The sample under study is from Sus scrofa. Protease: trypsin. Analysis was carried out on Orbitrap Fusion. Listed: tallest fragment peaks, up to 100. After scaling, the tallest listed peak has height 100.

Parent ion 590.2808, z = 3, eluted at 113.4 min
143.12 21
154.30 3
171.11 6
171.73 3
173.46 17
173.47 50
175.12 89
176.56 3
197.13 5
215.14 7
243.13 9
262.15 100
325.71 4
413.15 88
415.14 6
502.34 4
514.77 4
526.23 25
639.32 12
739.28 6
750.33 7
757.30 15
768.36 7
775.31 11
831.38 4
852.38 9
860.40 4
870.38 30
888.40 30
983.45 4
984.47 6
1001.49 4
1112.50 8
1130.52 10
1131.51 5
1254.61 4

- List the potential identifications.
  - GLGTDEDSLIEIIC[+47.9847]SR, probability 90%

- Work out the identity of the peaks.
  * 143.12 = a(2)
* 171.11 = b(2)
* 175.12 = y(1)
* 215.14 = internal IE-CO
* 243.13 = internal IE
* 262.15 = y(2)
* 413.15 = y(3)
* 526.23 = y(4)
* 639.32 = y(5)
* 757.30 = b(8)-H2O
* 768.36 = y(6)
* 775.31 = b(8)
* 860.40 = a(9)
* 870.38 = b(9)-H2O
* 888.40 = b(9)
* 1001.49 = b(10)
* 1112.50 = b(11)-H2O
* 1130.52 = b(11)

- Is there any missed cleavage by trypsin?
  No missed sites.

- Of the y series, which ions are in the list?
  y1, y2, y3, y4, y5 and y6.

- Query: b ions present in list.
  b2, b8, b9, b10 and b11.